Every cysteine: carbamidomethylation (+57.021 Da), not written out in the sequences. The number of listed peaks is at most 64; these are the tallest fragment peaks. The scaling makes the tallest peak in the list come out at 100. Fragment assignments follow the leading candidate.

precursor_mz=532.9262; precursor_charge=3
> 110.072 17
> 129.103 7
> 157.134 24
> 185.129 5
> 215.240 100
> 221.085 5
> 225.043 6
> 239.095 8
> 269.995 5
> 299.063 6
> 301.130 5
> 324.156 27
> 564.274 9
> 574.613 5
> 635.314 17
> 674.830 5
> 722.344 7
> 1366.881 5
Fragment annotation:
157.134	a2
185.129	b2
564.274	y5
635.314	y6
722.344	y7
Ranked matches:
1. ALSKQEM[Oxidation]ASASSSQR (prob. 90%)
Mods: oxidation on M7; Formula: C62H109N21O26S; Monoisotopic mass: 1595.7573 Da; Precursor error: -0.4 ppm; Matched intensity: 24%; Backbone bonds with an ion: 4 of 14; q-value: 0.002; Order taken from the database: A1-L2, S3-A8, S11-R15

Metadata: The sample: material: SDS-PAGE gel band of immunoprecipitate; treatment: immunoprecipitation with monoclonal antibody; extract: antibody pull-down, in-gel digest. Peptides were generated by digestion with trypsin. Dissociation method: HCD.